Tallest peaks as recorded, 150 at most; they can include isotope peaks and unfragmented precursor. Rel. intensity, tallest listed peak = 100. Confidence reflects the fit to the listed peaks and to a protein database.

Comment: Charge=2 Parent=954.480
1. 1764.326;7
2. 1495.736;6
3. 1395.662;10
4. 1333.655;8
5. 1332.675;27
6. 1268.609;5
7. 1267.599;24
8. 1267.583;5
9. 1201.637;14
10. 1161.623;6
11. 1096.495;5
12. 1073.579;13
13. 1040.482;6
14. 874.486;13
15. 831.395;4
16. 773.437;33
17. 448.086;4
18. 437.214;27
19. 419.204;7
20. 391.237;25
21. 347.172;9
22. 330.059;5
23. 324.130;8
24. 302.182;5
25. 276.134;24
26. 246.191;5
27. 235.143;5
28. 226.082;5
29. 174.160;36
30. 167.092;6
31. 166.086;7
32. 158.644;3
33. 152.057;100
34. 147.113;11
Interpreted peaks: y1 (147.113) | y3 (391.237) | y6 (773.437) | y7 (874.486) | y9 (1073.579) | y10 (1201.637) | y11 (1332.675) | y12 (1495.736)
Ranking:
  LGNQYMQAQTPWVLMK (99%)
Modified residues: none
Calculated mass: 1906.9434 Da
Matched intensity: 30%
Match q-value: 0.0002
Protein match: Methionine--tRNA ligase, cytoplasmic (mars-1, Q20970)
Organism: Caenorhabditis elegans

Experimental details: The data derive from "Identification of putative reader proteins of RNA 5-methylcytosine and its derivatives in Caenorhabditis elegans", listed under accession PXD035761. The analysed material came from Caenorhabditis elegans. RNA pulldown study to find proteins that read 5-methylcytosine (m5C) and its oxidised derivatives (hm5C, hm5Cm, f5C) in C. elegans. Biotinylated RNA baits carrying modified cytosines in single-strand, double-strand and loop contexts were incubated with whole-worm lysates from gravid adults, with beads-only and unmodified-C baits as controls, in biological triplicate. Conditions of this sample: material: whole worm lysate, RNA bait pulldown; time: gravid adult; medium: NGM plates with E. coli HB101. Digest: trypsin. The peptides were measured on Q Exactive. Charge deconvolution was applied to those fragments whose charge was readable.